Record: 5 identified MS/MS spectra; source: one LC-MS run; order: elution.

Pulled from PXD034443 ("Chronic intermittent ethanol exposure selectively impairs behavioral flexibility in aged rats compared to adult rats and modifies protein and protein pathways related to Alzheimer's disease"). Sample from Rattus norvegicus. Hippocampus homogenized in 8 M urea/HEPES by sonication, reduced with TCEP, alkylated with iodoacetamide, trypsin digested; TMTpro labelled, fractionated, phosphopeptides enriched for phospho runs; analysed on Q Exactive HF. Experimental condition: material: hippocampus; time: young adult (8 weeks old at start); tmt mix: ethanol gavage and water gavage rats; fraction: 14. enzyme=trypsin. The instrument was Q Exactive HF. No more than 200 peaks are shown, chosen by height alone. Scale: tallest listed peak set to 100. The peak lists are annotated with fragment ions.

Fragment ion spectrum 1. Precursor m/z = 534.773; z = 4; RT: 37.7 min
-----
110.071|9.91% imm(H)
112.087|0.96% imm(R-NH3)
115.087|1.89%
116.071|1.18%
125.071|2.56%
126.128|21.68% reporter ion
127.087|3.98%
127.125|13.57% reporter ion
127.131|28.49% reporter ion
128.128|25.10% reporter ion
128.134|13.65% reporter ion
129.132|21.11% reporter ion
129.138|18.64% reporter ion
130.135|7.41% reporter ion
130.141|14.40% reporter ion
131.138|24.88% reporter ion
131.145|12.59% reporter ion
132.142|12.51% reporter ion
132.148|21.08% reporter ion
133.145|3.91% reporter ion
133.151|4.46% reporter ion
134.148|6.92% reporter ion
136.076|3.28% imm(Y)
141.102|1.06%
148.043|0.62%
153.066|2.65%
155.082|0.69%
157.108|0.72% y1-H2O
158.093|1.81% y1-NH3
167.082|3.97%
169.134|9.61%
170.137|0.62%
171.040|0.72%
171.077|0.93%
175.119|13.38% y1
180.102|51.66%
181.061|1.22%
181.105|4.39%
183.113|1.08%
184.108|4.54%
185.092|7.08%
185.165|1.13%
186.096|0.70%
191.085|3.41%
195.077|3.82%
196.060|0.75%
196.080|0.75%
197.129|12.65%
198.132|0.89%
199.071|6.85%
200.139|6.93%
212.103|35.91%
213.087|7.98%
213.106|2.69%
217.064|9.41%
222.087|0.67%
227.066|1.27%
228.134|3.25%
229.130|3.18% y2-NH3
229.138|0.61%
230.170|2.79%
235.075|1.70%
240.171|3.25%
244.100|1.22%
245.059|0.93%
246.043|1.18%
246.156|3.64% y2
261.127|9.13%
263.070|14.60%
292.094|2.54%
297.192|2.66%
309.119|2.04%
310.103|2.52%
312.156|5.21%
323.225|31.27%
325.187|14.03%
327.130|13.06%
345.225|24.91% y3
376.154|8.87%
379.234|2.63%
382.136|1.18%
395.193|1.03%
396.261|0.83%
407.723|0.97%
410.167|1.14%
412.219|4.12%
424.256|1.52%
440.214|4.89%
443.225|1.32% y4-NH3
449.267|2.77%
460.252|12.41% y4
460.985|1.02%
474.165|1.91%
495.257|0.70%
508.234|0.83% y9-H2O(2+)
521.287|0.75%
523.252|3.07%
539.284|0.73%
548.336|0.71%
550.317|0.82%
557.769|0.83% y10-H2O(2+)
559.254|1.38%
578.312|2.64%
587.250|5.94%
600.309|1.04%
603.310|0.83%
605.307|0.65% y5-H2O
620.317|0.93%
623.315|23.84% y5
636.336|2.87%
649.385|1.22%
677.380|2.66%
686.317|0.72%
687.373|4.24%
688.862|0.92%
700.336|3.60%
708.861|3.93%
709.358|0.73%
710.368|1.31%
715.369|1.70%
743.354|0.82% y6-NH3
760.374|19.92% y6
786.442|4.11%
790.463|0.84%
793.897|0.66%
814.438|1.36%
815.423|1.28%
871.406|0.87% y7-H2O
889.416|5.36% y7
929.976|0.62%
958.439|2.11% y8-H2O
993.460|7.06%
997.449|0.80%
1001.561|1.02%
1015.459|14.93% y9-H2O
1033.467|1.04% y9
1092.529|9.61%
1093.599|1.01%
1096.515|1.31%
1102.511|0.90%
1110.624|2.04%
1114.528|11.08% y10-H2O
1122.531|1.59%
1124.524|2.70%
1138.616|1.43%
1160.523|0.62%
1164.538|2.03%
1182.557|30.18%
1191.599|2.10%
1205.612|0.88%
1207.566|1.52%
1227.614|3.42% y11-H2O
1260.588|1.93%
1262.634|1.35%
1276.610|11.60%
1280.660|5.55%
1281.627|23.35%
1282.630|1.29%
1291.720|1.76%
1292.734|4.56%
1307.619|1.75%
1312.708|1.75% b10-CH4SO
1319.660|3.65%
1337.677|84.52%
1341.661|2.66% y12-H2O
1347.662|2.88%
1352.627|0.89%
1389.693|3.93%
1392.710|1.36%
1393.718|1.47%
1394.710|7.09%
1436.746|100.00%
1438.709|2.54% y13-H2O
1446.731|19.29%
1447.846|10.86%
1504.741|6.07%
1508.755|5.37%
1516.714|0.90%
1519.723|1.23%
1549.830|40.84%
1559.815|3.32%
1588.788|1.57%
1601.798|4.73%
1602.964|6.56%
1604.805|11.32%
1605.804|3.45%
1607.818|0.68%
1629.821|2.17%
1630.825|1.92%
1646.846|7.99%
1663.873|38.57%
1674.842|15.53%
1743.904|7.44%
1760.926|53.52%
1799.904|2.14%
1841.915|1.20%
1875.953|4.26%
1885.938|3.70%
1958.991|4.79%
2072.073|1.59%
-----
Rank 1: (+304.21)-IM(+15.99)DPNIVGSEHYDVAR
Probability: 90%
Order not shown by the fragments: I1-V7, G8-S9

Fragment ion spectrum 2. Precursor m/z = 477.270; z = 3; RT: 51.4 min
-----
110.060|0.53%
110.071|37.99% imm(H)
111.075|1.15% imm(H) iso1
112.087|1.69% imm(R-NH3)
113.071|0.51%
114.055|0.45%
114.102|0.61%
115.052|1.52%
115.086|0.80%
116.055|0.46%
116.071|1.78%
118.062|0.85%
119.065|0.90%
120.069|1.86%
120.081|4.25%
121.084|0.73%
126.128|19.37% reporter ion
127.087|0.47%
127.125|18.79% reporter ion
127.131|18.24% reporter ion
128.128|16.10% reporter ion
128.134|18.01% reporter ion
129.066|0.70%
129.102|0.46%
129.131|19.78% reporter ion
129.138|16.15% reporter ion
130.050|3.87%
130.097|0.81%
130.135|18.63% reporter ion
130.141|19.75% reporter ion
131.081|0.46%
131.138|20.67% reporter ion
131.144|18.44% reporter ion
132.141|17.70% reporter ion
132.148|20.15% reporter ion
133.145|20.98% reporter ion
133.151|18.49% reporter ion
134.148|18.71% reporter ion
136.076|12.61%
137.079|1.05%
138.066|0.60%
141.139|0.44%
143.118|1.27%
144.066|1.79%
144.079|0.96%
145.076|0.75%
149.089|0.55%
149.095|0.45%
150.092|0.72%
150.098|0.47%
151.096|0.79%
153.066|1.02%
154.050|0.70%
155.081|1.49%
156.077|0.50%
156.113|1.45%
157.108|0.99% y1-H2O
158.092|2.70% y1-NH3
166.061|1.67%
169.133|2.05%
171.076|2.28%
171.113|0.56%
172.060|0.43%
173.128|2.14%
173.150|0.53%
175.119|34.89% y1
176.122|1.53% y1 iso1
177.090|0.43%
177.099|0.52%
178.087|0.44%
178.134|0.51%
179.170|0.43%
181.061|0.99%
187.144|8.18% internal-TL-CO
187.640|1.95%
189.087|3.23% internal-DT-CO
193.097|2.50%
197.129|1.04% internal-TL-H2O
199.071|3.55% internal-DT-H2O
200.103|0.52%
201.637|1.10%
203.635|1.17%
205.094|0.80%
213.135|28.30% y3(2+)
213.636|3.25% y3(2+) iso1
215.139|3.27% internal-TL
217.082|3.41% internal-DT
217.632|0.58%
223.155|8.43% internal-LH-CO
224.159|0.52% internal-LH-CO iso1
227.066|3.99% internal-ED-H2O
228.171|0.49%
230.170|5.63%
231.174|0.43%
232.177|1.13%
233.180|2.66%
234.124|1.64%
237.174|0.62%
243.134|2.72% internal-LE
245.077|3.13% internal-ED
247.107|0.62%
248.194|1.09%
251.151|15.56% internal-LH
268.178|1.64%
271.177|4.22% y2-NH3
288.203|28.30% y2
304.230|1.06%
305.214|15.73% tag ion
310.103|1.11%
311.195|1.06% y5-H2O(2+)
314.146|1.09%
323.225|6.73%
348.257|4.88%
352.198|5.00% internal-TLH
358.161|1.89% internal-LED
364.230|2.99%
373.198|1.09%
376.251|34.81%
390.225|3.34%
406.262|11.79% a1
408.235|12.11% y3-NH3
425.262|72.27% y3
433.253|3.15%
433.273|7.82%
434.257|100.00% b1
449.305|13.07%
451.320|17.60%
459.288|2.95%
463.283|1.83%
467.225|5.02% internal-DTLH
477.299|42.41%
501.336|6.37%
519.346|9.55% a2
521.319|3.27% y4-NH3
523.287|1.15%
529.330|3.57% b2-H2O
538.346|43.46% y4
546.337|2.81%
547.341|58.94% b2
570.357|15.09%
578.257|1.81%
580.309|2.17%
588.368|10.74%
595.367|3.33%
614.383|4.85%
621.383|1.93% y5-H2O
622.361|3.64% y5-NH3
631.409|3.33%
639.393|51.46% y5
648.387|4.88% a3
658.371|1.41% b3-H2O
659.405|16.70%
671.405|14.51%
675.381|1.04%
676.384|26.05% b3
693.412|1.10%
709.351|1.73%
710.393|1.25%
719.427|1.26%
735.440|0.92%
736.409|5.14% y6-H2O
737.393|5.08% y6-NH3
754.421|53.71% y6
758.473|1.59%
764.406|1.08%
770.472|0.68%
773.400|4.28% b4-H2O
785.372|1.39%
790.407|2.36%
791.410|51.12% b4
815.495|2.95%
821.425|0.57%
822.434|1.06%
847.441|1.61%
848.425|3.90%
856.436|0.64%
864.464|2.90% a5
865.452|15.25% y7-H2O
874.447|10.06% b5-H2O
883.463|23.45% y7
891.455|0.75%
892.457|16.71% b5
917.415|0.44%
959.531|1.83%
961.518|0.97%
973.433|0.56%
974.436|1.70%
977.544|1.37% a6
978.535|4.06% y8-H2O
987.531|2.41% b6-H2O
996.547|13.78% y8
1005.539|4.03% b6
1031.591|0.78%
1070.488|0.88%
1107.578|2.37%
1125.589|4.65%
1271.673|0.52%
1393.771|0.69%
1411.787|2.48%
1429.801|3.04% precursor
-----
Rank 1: (+304.21)-ELEDTLHIR
Probability: 99%
Order not shown by the fragments: none

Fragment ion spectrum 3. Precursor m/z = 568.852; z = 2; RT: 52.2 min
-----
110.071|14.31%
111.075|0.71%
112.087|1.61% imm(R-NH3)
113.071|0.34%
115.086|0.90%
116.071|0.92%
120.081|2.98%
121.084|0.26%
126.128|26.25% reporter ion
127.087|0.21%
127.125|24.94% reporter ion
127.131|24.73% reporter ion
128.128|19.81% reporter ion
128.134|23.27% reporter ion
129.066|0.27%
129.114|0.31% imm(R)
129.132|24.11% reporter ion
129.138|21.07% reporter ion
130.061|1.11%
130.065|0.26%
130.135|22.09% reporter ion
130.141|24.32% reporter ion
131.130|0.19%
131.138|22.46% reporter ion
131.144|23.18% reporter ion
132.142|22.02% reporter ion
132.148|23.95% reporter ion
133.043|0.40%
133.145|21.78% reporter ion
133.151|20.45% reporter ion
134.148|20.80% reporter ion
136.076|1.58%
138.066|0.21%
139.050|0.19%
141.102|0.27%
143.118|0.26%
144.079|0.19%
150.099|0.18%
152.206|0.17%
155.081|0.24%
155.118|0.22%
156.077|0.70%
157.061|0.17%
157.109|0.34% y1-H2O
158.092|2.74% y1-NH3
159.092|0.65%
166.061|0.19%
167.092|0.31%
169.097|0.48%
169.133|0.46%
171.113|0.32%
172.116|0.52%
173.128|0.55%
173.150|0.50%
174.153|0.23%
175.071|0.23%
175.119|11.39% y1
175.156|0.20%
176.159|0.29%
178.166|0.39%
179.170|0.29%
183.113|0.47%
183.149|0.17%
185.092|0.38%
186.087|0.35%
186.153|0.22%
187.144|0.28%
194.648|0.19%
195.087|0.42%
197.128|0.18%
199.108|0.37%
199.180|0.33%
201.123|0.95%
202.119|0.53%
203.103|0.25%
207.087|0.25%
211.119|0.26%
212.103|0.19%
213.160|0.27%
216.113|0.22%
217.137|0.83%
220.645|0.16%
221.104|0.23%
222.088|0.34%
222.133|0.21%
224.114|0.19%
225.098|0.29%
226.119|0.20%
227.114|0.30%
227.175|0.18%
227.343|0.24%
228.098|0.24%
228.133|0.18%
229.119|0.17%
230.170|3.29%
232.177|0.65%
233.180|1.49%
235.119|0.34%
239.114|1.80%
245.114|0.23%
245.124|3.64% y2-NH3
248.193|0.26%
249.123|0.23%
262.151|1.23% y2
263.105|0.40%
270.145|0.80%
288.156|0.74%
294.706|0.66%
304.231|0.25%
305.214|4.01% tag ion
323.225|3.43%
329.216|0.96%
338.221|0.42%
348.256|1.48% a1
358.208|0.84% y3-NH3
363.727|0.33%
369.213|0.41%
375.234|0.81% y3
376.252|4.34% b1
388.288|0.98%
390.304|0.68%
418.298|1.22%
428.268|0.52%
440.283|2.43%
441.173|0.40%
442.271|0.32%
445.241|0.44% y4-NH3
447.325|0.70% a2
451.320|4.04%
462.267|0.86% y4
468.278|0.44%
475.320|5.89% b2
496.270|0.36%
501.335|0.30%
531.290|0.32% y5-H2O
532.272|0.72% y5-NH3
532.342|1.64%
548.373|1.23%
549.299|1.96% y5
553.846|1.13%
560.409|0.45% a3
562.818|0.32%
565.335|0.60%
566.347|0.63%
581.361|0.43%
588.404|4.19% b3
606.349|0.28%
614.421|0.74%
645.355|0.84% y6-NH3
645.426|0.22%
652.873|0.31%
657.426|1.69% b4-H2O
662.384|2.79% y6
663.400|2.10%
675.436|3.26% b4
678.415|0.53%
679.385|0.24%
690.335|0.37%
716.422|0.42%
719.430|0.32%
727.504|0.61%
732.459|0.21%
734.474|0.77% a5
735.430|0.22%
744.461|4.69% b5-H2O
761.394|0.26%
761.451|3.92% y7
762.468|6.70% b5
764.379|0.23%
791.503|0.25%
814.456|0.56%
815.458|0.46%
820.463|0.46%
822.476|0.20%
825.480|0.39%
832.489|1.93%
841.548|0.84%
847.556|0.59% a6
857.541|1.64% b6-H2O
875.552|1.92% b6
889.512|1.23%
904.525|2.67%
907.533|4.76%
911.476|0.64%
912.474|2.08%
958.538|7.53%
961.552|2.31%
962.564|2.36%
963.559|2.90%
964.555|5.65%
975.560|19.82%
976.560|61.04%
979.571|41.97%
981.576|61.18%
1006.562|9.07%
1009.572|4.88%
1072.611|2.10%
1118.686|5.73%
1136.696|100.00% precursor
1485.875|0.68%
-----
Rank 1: (+304.21)-AVLSSLSR
Probability: 90%
Order not shown by the fragments: none

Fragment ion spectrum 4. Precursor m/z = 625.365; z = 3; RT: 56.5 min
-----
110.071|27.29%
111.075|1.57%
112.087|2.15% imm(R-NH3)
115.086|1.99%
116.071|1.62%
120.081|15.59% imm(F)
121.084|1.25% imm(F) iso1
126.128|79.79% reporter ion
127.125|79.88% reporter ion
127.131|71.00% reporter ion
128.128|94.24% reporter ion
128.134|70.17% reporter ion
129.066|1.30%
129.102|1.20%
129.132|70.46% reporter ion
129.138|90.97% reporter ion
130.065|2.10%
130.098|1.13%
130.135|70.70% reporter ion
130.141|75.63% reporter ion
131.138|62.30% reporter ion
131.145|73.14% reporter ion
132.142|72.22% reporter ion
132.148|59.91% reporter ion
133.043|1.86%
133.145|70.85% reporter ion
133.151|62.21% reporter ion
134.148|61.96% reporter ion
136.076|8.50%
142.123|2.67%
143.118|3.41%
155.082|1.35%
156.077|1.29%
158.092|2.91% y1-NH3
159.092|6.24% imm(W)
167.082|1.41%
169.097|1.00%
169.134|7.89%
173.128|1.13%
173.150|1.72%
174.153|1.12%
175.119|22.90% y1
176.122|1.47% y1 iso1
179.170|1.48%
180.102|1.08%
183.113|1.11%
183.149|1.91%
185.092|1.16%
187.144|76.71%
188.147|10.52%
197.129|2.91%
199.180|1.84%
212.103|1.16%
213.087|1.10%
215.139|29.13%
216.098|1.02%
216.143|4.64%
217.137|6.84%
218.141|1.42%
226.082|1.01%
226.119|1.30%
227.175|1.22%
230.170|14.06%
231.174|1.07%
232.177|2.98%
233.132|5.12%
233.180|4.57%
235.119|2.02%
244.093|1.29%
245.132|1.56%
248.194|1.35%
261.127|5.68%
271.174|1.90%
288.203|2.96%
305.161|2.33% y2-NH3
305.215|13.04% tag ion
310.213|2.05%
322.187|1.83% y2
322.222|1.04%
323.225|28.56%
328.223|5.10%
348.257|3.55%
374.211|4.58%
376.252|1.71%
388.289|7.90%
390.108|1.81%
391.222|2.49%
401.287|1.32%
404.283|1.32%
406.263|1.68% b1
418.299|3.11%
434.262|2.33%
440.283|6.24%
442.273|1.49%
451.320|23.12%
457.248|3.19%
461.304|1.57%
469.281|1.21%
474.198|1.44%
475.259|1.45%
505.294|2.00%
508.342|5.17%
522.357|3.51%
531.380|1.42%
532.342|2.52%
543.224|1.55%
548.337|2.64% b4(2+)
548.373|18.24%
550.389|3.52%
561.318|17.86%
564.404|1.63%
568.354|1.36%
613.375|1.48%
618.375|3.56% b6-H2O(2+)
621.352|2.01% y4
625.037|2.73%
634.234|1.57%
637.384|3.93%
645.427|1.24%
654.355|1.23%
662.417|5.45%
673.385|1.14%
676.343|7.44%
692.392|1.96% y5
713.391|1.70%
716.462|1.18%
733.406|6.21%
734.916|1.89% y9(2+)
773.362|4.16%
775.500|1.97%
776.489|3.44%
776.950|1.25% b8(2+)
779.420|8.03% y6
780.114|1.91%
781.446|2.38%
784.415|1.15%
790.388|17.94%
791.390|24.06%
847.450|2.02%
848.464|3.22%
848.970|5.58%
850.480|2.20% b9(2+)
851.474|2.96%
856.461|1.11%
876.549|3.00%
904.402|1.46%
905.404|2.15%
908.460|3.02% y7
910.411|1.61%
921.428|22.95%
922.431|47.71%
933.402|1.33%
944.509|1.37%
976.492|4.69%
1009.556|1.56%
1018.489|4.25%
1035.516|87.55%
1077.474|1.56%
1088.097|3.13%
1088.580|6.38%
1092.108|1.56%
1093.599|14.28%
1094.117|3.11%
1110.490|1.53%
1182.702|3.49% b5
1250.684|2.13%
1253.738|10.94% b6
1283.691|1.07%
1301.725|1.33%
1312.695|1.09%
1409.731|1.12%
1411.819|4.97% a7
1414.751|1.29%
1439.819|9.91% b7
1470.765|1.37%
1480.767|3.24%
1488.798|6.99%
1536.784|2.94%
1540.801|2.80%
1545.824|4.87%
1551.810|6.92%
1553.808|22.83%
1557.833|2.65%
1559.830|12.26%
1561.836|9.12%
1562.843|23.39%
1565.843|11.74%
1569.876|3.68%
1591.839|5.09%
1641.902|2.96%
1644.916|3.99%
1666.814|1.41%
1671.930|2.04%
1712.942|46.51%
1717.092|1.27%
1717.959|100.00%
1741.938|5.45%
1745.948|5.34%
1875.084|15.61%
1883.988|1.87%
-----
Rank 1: (+304.21)-TK(+304.21)QESAWIFR
Probability: 90%
Order not shown by the fragments: K2-Q3

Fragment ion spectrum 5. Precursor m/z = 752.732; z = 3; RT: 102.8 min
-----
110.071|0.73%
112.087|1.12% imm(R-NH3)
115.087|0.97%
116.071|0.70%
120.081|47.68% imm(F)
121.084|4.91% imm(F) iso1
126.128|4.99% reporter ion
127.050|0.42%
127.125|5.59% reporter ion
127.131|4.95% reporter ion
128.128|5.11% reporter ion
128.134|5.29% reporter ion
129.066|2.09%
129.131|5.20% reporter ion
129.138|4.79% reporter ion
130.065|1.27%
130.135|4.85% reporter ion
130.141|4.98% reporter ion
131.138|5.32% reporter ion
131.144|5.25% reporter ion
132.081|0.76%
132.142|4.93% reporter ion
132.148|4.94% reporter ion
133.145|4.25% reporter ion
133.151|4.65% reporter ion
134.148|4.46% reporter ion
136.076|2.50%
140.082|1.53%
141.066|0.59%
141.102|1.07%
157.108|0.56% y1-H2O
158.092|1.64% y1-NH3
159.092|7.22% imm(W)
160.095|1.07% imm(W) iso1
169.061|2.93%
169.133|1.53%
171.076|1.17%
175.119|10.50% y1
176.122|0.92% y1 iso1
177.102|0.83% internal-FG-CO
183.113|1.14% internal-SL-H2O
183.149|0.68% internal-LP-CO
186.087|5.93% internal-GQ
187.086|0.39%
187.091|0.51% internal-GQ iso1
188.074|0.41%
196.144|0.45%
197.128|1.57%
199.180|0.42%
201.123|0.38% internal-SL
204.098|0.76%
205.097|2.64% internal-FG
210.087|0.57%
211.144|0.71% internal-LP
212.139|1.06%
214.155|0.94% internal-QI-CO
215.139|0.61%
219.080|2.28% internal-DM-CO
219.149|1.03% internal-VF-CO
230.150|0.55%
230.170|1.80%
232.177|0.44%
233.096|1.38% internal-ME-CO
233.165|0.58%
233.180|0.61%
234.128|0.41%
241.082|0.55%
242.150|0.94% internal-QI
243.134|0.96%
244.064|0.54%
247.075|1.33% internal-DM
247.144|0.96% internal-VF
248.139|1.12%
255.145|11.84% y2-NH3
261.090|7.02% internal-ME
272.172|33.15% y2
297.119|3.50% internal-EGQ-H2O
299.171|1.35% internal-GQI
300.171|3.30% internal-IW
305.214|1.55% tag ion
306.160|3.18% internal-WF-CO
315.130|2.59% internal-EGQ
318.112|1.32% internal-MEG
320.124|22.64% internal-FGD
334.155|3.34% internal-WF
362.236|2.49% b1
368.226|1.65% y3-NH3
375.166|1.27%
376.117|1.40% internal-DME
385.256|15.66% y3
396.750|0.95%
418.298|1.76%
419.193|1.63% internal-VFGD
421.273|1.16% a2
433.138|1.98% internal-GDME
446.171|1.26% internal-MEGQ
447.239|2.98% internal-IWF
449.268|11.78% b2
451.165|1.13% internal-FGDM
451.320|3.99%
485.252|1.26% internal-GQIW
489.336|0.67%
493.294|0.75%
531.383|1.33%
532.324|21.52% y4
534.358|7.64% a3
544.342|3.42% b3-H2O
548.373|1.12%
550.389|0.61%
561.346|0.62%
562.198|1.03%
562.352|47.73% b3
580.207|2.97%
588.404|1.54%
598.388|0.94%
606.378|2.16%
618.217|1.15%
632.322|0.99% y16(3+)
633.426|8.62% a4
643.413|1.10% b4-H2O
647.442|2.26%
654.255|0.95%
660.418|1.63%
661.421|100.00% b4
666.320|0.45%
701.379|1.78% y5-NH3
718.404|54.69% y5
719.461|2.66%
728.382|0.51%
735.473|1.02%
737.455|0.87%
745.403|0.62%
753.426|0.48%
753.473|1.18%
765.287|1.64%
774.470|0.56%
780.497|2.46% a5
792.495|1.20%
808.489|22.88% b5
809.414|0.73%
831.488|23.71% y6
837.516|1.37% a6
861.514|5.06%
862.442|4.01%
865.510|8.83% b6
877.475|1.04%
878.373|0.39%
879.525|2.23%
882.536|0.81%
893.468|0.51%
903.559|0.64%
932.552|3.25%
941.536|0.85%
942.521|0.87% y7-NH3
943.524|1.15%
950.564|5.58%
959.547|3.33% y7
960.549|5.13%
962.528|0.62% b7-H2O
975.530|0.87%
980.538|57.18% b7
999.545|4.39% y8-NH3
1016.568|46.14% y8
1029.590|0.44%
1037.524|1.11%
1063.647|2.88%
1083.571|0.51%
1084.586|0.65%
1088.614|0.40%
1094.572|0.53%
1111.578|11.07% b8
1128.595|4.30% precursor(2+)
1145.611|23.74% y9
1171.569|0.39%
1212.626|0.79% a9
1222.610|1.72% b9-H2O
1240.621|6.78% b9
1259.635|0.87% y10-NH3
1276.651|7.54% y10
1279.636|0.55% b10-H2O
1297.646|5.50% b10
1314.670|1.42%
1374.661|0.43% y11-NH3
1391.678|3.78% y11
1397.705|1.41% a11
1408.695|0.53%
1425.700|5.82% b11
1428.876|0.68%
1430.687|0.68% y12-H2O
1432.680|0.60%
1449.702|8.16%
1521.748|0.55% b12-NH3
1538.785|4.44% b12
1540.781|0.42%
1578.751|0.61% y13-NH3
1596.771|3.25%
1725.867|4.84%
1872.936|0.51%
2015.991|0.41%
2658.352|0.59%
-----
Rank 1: (+304.21)-GSLVFGDMEGQIWFLPR
Probability: 99%
Order not shown by the fragments: none